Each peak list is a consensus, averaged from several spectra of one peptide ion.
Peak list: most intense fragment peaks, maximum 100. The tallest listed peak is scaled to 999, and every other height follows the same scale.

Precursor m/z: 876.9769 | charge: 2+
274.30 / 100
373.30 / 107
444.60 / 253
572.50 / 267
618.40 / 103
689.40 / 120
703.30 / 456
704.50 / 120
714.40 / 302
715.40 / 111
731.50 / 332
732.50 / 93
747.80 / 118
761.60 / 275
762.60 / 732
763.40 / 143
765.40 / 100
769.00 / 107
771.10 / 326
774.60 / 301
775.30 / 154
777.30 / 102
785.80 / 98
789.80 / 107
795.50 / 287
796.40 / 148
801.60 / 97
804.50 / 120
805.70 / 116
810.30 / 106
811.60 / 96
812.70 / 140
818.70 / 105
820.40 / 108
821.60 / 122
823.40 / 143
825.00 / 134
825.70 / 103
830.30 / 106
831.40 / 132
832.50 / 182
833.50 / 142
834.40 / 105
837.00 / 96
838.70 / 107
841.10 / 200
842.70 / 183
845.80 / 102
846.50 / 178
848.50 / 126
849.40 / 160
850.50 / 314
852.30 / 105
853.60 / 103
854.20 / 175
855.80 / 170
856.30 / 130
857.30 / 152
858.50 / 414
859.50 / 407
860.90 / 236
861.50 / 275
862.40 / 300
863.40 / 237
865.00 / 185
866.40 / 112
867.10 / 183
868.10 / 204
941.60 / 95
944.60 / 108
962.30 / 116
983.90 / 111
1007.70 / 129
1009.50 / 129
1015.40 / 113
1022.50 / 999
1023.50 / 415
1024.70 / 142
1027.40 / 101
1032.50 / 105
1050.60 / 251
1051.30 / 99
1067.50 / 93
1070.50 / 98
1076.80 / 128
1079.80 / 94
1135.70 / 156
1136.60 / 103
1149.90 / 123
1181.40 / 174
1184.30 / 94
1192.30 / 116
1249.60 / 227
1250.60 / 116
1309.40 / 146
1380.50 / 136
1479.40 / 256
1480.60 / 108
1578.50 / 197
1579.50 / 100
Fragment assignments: {"y2": 274.30, "y3": 373.30, "y5": 572.50, "y6": 703.30, "y7": 774.60, "y9": 1022.50, "y10": 1135.70, "y11": 1249.60, "y12^2": 689.40, "y13^2": 771.10, "y14^2": 820.40, "b5": 618.40, "b6": 731.50, "b9": 1050.60, "b10": 1181.40, "b12": 1380.50, "b6-NH3": 714.40, "b7-NH3": 861.50, "b9-H2O": 1032.50, "p-H2O^2": 868.10, "b6-NH3 M+1": 715.40, "b6 M+1": 732.50, "y9 M+1": 1023.50, "y10 M+1": 1136.60, "y11 M+1": 1250.60}
Candidate: LVYQNIFTAMQAVVR
P(correct): 99%
PTMs: none; Elemental formula: C80H129N21O21S; Calculated monoisotopic mass: 1751.9393 Da; Explained intensity: 33%; Backbone bonds with an ion: 11 of 14; Protein: Guanine nucleotide-binding protein subunit alpha-11 (Gna11, Q9JID2); Residues: 78-92; Order taken from the database: F7-T8, Q11-A12, V14-R15

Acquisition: Sample: Rattus norvegicus. Peptide fragmentation: CID. Fragments were measured at unit resolution, so match them within 0.5 m/z.